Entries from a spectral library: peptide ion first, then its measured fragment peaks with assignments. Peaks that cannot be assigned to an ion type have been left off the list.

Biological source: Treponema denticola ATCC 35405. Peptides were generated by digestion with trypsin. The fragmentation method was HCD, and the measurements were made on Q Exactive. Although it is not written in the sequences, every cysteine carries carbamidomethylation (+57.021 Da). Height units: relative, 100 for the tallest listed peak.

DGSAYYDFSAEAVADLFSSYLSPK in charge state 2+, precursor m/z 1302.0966
	120.081 (29) "F immonium"
	129.102 (32) "y1-18"
	130.086 (19) "y1-17"
	136.076 (100) "Y immonium"
	147.113 (43) "y1"
	201.124 (26) "int. LS"
	207.113 (20) "int. AY-28"
	226.155 (16) "y2-18"
	229.119 (39) "int. DL"
	235.108 (33) "int. AY"
	242.077 (70) "b3-18"
	244.166 (84) "y2"
	260.088 (39) "b3"
	279.098 (22) "int. YD"
	299.140 (19) "int. YY-28"
	313.114 (85) "b4-18"
	327.134 (13) "int. YY"
	331.126 (44) "b4"
	331.198 (77) "y3"
	350.135 (20) "int. DFS"
	442.161 (37) "int. YYD"
	444.280 (20) "y4"
	466.193 (19) "a5"
	476.178 (22) "b5-18"
	494.187 (24) "b5"
	513.196 (13) "int. AYYD"
	607.347 (20) "y5"
	694.378 (20) "y6"
	781.411 (30) "y7"
	928.481 (19) "y8"
	1041.565 (19) "y9"
	1156.588 (13) "y10"
	1227.627 (29) "y11"
	1326.694 (15) "y12"
	1397.733 (14) "y13"
Chance of being right: 0.99